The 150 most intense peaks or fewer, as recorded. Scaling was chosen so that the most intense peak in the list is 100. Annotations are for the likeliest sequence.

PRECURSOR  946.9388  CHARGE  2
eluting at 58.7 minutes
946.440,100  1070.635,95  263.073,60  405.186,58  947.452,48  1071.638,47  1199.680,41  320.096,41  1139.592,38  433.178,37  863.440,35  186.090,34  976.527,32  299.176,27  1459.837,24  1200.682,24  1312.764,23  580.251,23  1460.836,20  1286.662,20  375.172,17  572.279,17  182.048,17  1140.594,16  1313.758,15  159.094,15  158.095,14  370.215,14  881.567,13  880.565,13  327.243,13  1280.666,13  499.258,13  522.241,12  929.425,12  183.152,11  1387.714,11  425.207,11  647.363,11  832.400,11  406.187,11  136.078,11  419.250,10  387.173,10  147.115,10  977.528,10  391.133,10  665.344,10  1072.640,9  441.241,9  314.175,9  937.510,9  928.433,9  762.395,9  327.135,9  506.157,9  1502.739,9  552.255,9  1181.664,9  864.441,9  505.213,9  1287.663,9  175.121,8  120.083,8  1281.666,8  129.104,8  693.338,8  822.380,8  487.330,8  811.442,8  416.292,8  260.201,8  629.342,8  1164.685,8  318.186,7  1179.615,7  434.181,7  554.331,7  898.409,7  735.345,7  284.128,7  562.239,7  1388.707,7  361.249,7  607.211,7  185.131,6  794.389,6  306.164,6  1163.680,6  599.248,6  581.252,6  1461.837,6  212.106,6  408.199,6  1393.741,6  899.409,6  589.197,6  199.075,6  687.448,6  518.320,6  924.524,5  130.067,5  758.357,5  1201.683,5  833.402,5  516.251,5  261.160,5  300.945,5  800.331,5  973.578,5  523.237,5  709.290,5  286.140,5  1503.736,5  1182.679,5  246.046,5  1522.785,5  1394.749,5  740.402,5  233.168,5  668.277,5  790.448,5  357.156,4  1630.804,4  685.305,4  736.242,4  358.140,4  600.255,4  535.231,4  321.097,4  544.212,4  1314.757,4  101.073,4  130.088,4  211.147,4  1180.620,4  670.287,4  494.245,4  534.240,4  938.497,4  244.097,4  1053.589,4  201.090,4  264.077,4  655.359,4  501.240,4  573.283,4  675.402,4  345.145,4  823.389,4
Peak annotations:
263.073  b2
1139.592  y9
863.440  y7
976.527  y8
1286.662  y10
1140.594  y9 iso1
158.095  y1-NH3
1387.714  y11
647.363  y5
136.078  immonium Y
419.250  y3
977.528  y8 iso1
391.133  b3
762.395  y6
327.135  b3-CH4SO
506.157  b4
1502.739  y12
864.441  y7 iso1
1287.663  y10 iso1
175.121  y1
120.083  immonium F
1388.707  y11 iso1
607.211  b5
306.164  y2
589.197  b5-H2O
199.075  b2-CH4SO
518.320  y4
1503.736  y12 iso1
1630.804  y13
101.073  immonium Q
264.077  b2 iso1
345.145  int. QDT
Possible peptides:
1) DM[+15.9949]QDTFYITDEVLMR, probability 99%
Elemental formula: C81H125N19O29S2 | Precursor error: +15.8 ppm | Matched intensity: 23% | Cleavages seen: 13 of 14 | Protein's organism: Brochothrix thermosphacta | Neutral mass: 1891.863 Da | Residues whose order the peaks leave open: D1-M2

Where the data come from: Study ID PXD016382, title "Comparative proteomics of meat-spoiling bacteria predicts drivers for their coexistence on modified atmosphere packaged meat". Conditions of this sample: material: bacterial cells; medium: meat simulation medium; time: exponential growth phase. Proteolysis was carried out with trypsin. Instrument: Q Exactive HF-X (fragmentation by HCD).